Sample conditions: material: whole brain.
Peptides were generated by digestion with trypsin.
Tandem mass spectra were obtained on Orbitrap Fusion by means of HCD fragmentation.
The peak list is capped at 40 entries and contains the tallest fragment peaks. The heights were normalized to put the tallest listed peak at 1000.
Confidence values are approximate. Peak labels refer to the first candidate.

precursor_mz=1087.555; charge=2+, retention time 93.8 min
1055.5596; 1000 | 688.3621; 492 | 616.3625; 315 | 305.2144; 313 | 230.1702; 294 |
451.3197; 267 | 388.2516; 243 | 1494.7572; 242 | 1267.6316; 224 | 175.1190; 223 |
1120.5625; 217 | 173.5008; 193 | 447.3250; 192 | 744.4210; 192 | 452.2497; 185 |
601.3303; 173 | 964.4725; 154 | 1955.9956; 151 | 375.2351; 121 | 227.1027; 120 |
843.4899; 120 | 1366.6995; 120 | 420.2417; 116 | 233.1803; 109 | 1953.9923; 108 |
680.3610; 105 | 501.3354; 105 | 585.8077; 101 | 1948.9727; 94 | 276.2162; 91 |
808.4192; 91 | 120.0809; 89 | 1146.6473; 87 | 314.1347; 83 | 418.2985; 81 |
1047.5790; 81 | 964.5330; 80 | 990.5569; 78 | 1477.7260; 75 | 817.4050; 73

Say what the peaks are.
175.12 y1; 375.24 y3; 601.33 y5; 688.36 y6; 817.41 y7; 964.47 y8; 1120.56 y10; 1267.63 y11; 1366.70 y12; 1494.76 y13; 452.25 b1; 680.36 b3; 808.42 b4; 1477.73 y13-NH3; 501.34 b2-CH4SO; 616.36 b3-CH4SO; 744.42 b4-CH4SO; 843.49 b5-CH4SO; 990.56 b6-CH4SO; 1047.58 b7-CH4SO; 1146.65 b8-CH4SO; 1055.56 p-CH4SO++; 314.13 internal-ESP; 120.08 F immonium; 305.21 whole tag

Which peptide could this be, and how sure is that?
#1 (tmtpro)-M(ox)IDQVFGVFESPELSR [firm]

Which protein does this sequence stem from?
Centrosomal protein 170B (Cep170b, D4A1G8), residues 585 to 600.

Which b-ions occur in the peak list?
b1, b3 and b4.

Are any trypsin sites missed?
Zero missed sites.

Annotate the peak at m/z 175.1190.
The peak at m/z 175.1190 comes from y1, that is, the last residue (R), charge 1+.